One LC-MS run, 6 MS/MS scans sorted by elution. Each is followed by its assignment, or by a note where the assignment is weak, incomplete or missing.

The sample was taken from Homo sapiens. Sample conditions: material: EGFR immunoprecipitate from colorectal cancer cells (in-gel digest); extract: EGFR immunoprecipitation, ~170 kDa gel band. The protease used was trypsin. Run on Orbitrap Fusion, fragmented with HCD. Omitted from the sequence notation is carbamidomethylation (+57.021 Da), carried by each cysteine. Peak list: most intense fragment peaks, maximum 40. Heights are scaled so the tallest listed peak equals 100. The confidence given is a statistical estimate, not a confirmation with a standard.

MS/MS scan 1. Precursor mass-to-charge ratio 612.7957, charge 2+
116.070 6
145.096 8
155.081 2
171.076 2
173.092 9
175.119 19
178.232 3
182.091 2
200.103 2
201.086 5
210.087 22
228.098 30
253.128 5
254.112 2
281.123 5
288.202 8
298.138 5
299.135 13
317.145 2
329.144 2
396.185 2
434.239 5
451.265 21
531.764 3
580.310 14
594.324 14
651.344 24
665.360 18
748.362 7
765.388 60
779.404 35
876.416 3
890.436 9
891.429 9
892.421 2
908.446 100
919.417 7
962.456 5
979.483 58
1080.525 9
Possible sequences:
* GSTAE[Methyl]NAEYLR - 85%
Mods: methylation on E5 | Calculated monoisotopic mass: 1223.5782 Da | Matched intensity: 74%
Fragment assignments: 145.096 is int TA-CO; 155.081 is int TA-H2O; 173.092 is int TA; 175.119 is y1; 201.086 is int AE; 228.098 is b3-H2O; 288.202 is y2; 299.135 is b4-H2O; 317.145 is b4; 329.144 is int AE[Methyl]N; 434.239 is y3-NH3; 451.265 is y3; 531.764 is y9-H2O++; 580.310 is y4; 651.344 is y5; 748.362 is y6-NH3; 765.388 is y6; 890.436 is y7-H2O; 908.446 is y7; 962.456 is y8-NH3; 979.483 is y8; 1080.525 is y9

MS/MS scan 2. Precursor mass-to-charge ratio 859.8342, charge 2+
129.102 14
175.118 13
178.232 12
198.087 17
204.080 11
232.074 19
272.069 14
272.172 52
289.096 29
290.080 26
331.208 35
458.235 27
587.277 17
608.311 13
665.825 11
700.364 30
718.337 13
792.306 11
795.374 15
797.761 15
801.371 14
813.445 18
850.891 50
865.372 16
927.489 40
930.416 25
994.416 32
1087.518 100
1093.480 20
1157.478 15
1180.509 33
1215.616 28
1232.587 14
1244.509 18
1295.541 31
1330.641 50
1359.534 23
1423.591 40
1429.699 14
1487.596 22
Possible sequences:
* ACGADSYEM[Oxidation]EE[Methyl]DGVR - 35%
* ACGADSYEM[Oxidation]E[Methyl]EDGVR - 35%
* ACGADSYEM[Oxidation]EED[Methyl]GVR - 20%
Fragment assignments under the best match: 175.118 is y1; 204.080 is a2; 232.074 is b2; 289.096 is b3; 331.208 is y3; 718.337 is y6; 801.371 is y7-CH4SO; 865.372 is y7; 930.416 is y8-CH4SO; 994.416 is y8; 1093.480 is y9-CH4SO; 1157.478 is y9; 1180.509 is y10-CH4SO; 1244.509 is y10; 1295.541 is y11-CH4SO; 1359.534 is y11; 1423.591 is y13-CH4SO; 1487.596 is y13

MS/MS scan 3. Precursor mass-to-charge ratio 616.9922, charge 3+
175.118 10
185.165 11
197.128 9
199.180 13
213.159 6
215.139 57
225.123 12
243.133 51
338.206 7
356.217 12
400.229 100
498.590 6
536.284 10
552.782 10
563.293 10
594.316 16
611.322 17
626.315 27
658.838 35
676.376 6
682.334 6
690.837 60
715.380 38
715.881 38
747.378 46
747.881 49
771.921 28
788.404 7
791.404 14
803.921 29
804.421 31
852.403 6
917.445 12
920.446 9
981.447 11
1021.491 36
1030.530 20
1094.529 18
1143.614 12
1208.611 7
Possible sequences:
* ELIIEFSKM[Oxidation]ARDPQR - 40%
Fragment assignments: 175.118 is y1; 215.139 is a2; 225.123 is b2-H2O; 243.133 is b2; 338.206 is b3-H2O; 356.217 is b3; 400.229 is y3; 498.590 is y12+++; 536.284 is y13+++; 552.782 is y9++; 594.316 is y10-CH4SO++; 626.315 is y10++; 658.838 is y11-CH4SO++; 690.837 is y11++; 715.380 is y12-CH4SO++; 715.881 is y12-CH4SO++ 13C; 747.378 is y12++; 747.881 is y12++ 13C; 771.921 is y13-CH4SO++; 803.921 is y13++; 804.421 is y13++ 13C

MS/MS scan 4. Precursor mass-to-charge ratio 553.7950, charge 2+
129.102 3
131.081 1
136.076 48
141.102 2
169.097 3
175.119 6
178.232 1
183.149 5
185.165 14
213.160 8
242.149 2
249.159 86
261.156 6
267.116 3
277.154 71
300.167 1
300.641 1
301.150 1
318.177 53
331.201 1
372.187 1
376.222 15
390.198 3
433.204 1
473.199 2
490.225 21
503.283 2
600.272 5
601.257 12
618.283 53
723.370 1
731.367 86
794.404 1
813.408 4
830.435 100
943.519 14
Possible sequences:
* YLVIQGDE[Methyl]R - 90%
Mods: methylation on E8 | Calculated monoisotopic mass: 1105.5768 Da | Matched intensity: 95%
Fragment assignments: 136.076 is imm. Y; 175.119 is y1; 185.165 is int LV-CO; 213.160 is int LV; 242.149 is int IQ; 249.159 is a2; 277.154 is b2; 300.167 is y2-H2O; 300.641 is y5-H2O++; 301.150 is y2-NH3; 318.177 is y2; 376.222 is b3; 433.204 is y3; 473.199 is y4-NH3; 490.225 is y4; 600.272 is y5-H2O; 601.257 is y5-NH3; 618.283 is y5; 731.367 is y6; 813.408 is y7-NH3; 830.435 is y7; 943.519 is y8

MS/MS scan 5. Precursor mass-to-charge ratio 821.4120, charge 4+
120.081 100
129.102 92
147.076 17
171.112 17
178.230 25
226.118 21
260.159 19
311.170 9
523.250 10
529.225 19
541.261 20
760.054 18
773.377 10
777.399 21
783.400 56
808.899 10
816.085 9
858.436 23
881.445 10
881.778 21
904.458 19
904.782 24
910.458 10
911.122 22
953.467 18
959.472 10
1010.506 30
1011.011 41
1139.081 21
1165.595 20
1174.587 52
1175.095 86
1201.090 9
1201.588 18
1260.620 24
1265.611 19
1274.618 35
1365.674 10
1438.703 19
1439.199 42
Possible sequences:
* EAKPN[Deamidated]GIFKGSTAENAEYLRVAPQSSEFIGA - 85%
Mods: deamidation on N5 | Calculated monoisotopic mass: 3281.6204 Da | Matched intensity: 52%
Fragment assignments: 120.081 is imm. F; 147.076 is y2; 260.159 is y3; 311.170 is b3-H2O; 523.250 is b5-H2O; 529.225 is int PQSSE; 541.261 is b5; 773.377 is b15++; 783.400 is b22+++; 808.899 is b16++; 858.436 is b8; 959.472 is b27+++; 1139.081 is b21++; 1165.595 is b22-H2O++; 1174.587 is b22++; 1175.095 is b22++ 13C; 1365.674 is b26-NH3++; 1438.703 is b27++; 1439.199 is b27++ 13C

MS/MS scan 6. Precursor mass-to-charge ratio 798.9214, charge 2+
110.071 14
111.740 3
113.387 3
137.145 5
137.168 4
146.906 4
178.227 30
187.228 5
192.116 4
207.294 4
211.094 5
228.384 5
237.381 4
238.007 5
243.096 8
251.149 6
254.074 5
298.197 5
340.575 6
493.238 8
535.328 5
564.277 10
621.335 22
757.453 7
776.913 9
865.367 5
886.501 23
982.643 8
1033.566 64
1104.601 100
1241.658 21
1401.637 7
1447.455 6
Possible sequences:
* [Delta:H(2)C(2)]-TDLHAFENLEIIR - 85%
Mods: an acetaldehyde adduct on the N-terminus | Calculated monoisotopic mass: 1595.8308 Da | Matched intensity: 67%
Fragment assignments: 110.071 is imm. H; 243.096 is b2; 251.149 is int LH; 493.238 is b4; 564.277 is b5; 621.335 is y10++; 757.453 is y6; 886.501 is y7; 1033.566 is y8; 1104.601 is y9; 1241.658 is y10